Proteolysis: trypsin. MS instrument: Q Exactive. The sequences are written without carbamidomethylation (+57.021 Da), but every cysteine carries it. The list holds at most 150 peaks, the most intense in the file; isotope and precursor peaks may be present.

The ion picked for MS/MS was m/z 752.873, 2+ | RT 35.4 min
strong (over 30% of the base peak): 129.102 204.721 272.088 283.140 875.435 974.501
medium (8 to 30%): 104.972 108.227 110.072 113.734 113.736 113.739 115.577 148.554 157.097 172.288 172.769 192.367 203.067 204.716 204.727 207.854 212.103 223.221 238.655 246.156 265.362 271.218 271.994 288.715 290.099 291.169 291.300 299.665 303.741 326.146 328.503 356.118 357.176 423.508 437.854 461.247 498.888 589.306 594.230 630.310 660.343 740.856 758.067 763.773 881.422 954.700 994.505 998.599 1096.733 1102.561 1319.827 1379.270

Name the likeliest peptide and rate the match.
1) SDSLQVNTAQSQAR [0.99]

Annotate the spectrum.
203.067 -> b2 | 246.156 -> y2 | 272.088 -> b3-H2O | 290.099 -> b3 | 461.247 -> y4 | 589.306 -> y5 | 630.310 -> b6 | 660.343 -> y6 | 875.435 -> y8 | 974.501 -> y9 | 1102.561 -> y10

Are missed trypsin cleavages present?
No missed cleavages.

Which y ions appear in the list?
y2, y4, y5, y6, y8, y9 and y10.

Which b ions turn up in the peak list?
b2, b3 and b6.

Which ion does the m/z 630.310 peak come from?
That peak, m/z 630.310, is b6: the first 6 residues (SDSLQV), charge 1+.